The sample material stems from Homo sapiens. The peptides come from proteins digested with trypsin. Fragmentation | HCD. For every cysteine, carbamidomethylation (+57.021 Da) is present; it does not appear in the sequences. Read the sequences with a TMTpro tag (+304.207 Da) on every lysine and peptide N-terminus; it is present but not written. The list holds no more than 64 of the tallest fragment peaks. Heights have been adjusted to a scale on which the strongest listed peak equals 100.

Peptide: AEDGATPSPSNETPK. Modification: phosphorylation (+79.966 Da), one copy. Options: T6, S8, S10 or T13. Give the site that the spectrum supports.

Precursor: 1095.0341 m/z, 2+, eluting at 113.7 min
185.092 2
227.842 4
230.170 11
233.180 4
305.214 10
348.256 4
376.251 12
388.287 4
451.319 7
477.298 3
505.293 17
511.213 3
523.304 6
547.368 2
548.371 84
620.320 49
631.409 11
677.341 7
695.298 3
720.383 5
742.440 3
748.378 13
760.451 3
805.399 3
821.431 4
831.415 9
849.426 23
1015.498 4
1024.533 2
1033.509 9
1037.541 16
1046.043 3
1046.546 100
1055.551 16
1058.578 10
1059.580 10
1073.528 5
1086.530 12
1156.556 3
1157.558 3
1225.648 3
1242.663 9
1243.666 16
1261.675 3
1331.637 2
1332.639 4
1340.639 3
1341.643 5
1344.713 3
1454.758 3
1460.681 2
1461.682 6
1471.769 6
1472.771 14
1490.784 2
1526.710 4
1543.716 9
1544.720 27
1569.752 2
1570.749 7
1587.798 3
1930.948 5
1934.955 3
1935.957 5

The observation of b11 at 1331.637 and b12 at 1460.681 is consistent with T13 and inconsistent with S10. Take b8 at 1033.509, y7 at 1156.556 and b12 at 1460.681: this evidence fits T13 and not S8. The ions b6 at 849.426, b8 at 1033.509 and y9 at 1340.639 fit T13 and not T6. The peptide is AEDGATPSPSNET[Phospho]PK; the site is T13.

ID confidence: confident
Assigned peaks: int(PS) 185.092; whole tag 305.214; a1 348.256; b1 376.251; y1 451.319; a2 477.298; b2 505.293; y2 548.371; b3 620.320; y3-H3PO4 631.409; b4 677.341; a5 720.383; b5 748.378; y4-H3PO4 760.451; a6 821.431; b6-H2O 831.415; b6 849.426; b8-H2O 1015.498; b8 1033.509; precursor-H3PO4^2 1046.043; y7-H3PO4 1058.578; y7-H3PO4 13C 1059.580; y7 1156.556; y7 13C 1157.558; y9-H3PO4 1242.663; b11 1331.637; y9 1340.639; y9 13C 1341.643; b12 1460.681; y12-H3PO4 1471.769; b13-H3PO4 1543.716; y12 1569.752